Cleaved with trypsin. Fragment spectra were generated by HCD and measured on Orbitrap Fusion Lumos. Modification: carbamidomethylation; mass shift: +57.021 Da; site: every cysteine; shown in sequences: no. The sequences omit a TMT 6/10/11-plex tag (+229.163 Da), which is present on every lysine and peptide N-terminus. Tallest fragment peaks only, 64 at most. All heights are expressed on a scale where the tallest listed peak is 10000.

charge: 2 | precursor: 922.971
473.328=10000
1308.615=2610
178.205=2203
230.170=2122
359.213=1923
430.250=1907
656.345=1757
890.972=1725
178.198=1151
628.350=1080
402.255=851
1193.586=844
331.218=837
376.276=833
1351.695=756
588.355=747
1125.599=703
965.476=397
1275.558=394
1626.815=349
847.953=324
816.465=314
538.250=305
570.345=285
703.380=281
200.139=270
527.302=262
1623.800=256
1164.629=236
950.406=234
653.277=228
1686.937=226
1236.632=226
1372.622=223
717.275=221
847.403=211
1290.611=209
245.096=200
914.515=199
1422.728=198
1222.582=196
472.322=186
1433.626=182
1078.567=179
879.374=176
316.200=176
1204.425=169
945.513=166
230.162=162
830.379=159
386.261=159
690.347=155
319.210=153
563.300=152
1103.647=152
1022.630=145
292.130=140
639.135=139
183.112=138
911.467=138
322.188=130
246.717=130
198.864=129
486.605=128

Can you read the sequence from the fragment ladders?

A precursor at m/z 922.971 with charge 2+ means a neutral mass of 1843.927 Da.

The y ladder begins at 19.018 (water plus a proton) and is read from the C-terminus:
y1 376.276: +357.258 = K(+229.16)
y2 473.328: +97.052 = P
y3 588.355: +115.027 = D
y4 703.380: +115.025 = D
y5 816.465: +113.085 = L/I
y6 945.513: +129.048 = E
Gap from the last y ion to MH+: 899.42 = a gap, not read here

b ions in order from the N-terminus, measured from a proton (1.007):
b1 359.213: +358.206 = E with the terminal +229.16
b2 430.250: +71.037 = A
b3 527.302: +97.052 = P
b4 656.345: +129.043 = E
b? 1372.622: +716.277 = a gap, not read here
From the last b ion up to MH+ less water: 454.30 = tentatively K(+229.16) + P, order unknown

Across the two ladders, b 656.345 to the complement of y 945.513: 244.08 = tentatively D + E, or M(+15.99) + P, order unknown

The steps fix EAPE{244.08}ELDDPK, where a mass stands for residues that they leave open. Any L could be I.

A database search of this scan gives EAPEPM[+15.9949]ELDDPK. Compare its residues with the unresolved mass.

PM[+15.9949] accounts for the 244.08 gap (calc. 244.088).
Its calculated mass is 1843.928 Da, and the precursor gives 1843.927.

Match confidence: almost certain
What each peak is:
473.33: y2+
1308.62: b10-CH4SO+
230.17: tag ion
359.21: b1+
430.25: b2+
656.35: b4+
890.97: precursor-CH4SO++
628.35: a4+
402.26: a2+
1193.59: b9-CH4SO+
331.22: a1+
376.28: y1+
1351.70: y10-CH4SO+
588.36: y3+
1125.60: y8-CH4SO+
965.48: b7-CH4SO+
816.47: y5+
570.35: y3-H2O+
703.38: y4+
527.30: b3+
1372.62: b10+
717.28: internal PM[+15.9949]ELDD
245.10: internal PM[+15.9949]
1422.73: y11-CH4SO+
1078.57: b8-CH4SO+
945.51: y6+